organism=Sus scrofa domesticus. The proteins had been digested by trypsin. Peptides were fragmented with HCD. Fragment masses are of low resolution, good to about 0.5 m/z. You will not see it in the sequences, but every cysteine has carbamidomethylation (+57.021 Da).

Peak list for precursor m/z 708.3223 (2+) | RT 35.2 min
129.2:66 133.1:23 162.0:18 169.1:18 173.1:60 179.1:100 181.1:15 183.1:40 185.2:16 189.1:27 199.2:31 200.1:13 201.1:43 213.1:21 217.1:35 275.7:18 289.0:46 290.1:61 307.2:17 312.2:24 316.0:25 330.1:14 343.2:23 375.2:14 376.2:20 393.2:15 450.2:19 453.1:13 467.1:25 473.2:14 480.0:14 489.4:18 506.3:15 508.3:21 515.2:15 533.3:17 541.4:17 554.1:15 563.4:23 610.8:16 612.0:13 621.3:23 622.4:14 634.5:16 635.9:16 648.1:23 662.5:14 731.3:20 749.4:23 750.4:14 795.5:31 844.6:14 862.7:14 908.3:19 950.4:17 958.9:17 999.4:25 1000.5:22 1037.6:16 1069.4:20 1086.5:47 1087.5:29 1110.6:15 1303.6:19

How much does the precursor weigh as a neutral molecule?
Take the m/z, subtract 1.00728, multiply what remains by 2, and you get 1414.630 Da.

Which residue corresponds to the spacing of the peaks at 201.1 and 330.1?
It works out to 129.0, which fits glutamate (E) (residue mass 129.0).

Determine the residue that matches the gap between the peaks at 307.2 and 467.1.
Peak-to-peak difference 159.9; matches cysteine (C) with carbamidomethylation, residue mass 160.0.

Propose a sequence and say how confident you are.
  LSESGFKLSCQC: 99%

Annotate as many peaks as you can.
y1 +C 179.1, y2 +Q 307.2, y3 +C 467.1, y4 +S 554.1, y6 +KL 795.5, y8 +GF 999.4, y9 +S 1086.5, b2 +LS 201.1, b3 +E 330.1, b6 +SGF 621.3, b7 +K 749.4, b7(2+) 375.2, y2-18 289.0, y2-17 290.1, b2-18 183.1, b3-18 312.2, b7-18 731.3, b8-18 844.6, a2 173.1, b7 isotope 750.4, y9 isotope 1087.5

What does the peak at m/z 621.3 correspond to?
The peak at m/z 621.3 comes from b6, that is, the first 6 residues (LSESGF), charge 1+.

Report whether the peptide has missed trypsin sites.
The chain stayed uncut after K7, which makes 1.

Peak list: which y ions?
y1, y2, y3, y4, y6, y8 and y9.